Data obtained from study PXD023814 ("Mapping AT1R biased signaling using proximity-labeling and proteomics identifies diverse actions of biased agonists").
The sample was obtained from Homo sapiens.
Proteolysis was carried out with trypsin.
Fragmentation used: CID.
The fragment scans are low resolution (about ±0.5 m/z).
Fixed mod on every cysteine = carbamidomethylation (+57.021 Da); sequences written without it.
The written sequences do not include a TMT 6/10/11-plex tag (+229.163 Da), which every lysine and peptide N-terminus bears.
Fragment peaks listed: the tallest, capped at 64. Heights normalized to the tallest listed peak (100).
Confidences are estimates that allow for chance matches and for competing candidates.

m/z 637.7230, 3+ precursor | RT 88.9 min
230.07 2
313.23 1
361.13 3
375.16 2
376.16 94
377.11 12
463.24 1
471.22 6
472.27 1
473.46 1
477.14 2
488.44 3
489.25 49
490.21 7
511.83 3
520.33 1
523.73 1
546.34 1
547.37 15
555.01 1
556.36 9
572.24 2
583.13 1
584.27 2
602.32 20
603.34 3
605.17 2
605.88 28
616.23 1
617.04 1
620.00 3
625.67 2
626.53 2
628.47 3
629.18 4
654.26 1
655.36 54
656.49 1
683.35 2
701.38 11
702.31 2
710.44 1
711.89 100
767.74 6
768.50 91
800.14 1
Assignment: MPPPPGFSAVVLLK - near certain, 99%
Mods: only the fixed ones; Elemental formula: C86[13C]8H153N17[15N]2O20S; Taxon: Homo sapiens; Neutral mass: 1910.147 Da; Order not shown by the fragments: P2-F7, S8-A9
Peaks accounted for:
| m/z | ion |
|---|---|
| 361.13 | b(1) |
| 376.16 | y(1) |
| 377.11 | y(1) isotope |
| 477.14 | b(7)^2+ |
| 489.25 | y(2) |
| 490.21 | y(2) isotope |
| 511.83 | b(8)-18^2+ |
| 547.37 | b(9)-18^2+ |
| 556.36 | b(9)^2+ |
| 584.27 | y(3)-18 |
| 602.32 | y(3) |
| 603.34 | y(3) isotope |
| 605.88 | b(10)^2+ |
| 655.36 | b(11)^2+ |
| 701.38 | y(4) |
| 702.31 | y(4) isotope |
| 711.89 | b(12)^2+ |
| 768.50 | b(13)^2+ |